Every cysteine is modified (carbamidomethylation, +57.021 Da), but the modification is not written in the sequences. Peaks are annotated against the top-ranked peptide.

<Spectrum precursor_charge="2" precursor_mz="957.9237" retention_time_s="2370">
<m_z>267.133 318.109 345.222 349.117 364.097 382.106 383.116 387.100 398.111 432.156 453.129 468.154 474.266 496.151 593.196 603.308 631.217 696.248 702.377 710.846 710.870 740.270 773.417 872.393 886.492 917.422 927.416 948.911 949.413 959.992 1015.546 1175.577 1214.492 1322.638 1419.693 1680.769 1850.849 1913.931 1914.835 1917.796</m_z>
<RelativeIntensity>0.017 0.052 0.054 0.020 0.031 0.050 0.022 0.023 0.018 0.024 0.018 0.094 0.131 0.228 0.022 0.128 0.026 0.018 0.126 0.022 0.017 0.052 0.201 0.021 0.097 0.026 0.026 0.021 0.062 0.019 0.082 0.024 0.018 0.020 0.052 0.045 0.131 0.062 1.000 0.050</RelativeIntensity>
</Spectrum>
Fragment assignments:
345.222 → y3+
474.266 → y4+
603.308 → y5+
702.377 → y6+
773.417 → y7+
886.492 → y8+
1015.546 → y9+
1175.577 → y10+
1322.638 → y11+
1419.693 → y12+
1680.769 → y14+
382.106 → b3+
496.151 → b4+
593.196 → b5+
740.270 → b6+
318.109 → b3-CH4SO+
364.097 → b3-H2O+
432.156 → b4-CH4SO+
468.154 → a4+
948.911 → parent-H2O++
949.413 → parent-NH3++
1914.835 → parent+
349.117 → SM(ox)N internal
Peptide matches:
#1 M(ox)SM(ox)NPFCEIAVEEAVR (0.99)
PTMs: oxidation on M1 and oxidation on M3; Explained intensity: 83%; Bonds covered: 12 of 15; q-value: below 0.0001; Protein match: Electron transfer flavoprotein subunit beta (CCNA_00764, A0A0H3C4K0); Residues: 33-48; Species: Caulobacter vibrioides; Order taken from the database: M1-S2, A14-R16

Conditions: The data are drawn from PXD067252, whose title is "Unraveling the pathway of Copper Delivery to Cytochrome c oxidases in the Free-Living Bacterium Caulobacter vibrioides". Biological source: Caulobacter vibrioides NA1000. Sample details: strain: NA1000; material: whole cells. Enzymatic digestion was performed using trypsin. Analysis was carried out on timsTOF Pro.